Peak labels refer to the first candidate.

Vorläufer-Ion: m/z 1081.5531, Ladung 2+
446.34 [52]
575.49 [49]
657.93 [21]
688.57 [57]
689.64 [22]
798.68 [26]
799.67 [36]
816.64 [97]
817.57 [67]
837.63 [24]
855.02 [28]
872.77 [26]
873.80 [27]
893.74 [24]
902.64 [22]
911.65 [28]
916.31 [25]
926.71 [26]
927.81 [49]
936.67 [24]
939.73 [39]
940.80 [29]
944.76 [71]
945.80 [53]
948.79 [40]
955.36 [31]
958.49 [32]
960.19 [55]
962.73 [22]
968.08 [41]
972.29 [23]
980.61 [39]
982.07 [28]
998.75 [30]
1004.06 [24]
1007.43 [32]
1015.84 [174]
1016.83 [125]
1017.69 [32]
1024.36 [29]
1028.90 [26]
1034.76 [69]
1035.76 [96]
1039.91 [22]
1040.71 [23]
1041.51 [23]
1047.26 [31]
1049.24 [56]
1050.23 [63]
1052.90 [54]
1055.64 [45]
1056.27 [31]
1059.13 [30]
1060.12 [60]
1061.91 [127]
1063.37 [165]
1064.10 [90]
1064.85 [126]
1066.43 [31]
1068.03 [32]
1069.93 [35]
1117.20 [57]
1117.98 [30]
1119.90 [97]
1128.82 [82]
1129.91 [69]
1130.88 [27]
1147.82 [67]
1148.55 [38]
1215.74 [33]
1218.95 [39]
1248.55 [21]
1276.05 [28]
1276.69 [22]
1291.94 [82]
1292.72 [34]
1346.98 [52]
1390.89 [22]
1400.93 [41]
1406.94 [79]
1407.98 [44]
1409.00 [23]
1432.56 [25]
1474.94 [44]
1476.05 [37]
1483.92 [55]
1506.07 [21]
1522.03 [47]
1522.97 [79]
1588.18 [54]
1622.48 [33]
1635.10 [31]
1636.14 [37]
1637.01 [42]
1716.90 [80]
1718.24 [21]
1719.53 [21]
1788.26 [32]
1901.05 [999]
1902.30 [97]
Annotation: y5 at 575.49 | y6 at 688.57 | y7 at 816.64 | y8 at 944.76 | y9 at 1015.84 | y10 at 1128.82 | y11 at 1291.94 | y12 at 1406.94 | y13 at 1522.03 | y14 at 1635.10 | b9 at 1034.76 | b10 at 1147.82 | b12 at 1346.98 | b13 at 1474.94 | b15 at 1716.90 | b17 at 1901.05 | y7-H2O at 798.68 | y7-NH3 at 799.67 | y8-H2O at 926.71 | y9-NH3 at 998.75 | y6 isotope at 689.64 | y8 isotope at 945.80 | y9 isotope at 1016.83 | y10 isotope at 1129.91 | y12 isotope at 1407.98 | b13 isotope at 1476.05 | y14 isotope at 1636.14
Putative peptide: EALDVIDDYLAQQLEALSR (confidence 99%)
Mods: none; Calculated mass: 2161.0903 Da; Precursor error: +0.6 ppm; Intensity explained: 46%; Bond coverage: 12 of 18; Taxon: Selaginella moellendorffii

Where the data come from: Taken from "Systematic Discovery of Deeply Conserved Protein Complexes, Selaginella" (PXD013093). Sample origin: Selaginella moellendorffii. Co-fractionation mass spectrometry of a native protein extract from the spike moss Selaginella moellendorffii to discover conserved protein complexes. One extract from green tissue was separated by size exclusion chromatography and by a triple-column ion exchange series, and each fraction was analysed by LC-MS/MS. The sample: run type: fraction series; material: green tissue; extract: native protein extract, size exclusion chromatography; fraction: SEC fraction 12. The peptides result from digestion with trypsin. Mass spectrometer used: Orbitrap Fusion Lumos. MS2 resolution: low (0.5 m/z tolerance).